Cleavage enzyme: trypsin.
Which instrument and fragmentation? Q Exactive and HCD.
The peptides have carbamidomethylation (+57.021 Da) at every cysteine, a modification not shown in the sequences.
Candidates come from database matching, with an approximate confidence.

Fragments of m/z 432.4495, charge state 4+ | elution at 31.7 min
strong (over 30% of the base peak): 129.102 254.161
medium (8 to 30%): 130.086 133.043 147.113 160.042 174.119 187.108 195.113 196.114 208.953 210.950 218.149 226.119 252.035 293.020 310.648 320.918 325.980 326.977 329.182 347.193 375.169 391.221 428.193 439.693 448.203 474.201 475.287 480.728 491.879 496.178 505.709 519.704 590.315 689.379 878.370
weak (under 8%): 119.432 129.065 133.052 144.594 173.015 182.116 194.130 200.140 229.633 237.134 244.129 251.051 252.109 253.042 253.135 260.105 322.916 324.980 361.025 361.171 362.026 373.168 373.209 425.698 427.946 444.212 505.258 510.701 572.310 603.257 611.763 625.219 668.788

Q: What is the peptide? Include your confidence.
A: RPHNDEECVDKEAK, probability 99%

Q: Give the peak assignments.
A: 129.102 = y1-H2O, 130.086 = y1-NH3, 133.043 = Imm-C(cam), 147.113 = y1, 187.108 = b3-H2O++, 196.114 = b3++, 200.140 = y2-H2O, 218.149 = y2, 229.633 = y4-NH3++, 237.134 = b2-NH3, 244.129 = b4-H2O++, 252.109 = HN internal, 253.135 = b4++, 254.161 = b2, 260.105 = CV internal, 310.648 = b5++, 329.182 = y3-H2O, 347.193 = y3, 373.209 = b3-H2O, 375.169 = b6++, 391.221 = b3, 427.946 = prec-H2O++++, 428.193 = prec-NH3++++, 439.693 = b7++, 475.287 = y4, 480.728 = y8-H2O++, 491.879 = y12+++, 496.178 = HNDE internal, 505.258 = b4, 510.701 = b8-H2O++, 519.704 = b8++, 572.310 = y5-H2O, 590.315 = y5, 603.257 = b5-NH3, 611.763 = y10++, 668.788 = y11++, 689.379 = y6, 878.370 = b7

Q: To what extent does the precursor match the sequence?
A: The expected m/z is 432.4508, making the error -3.0 ppm.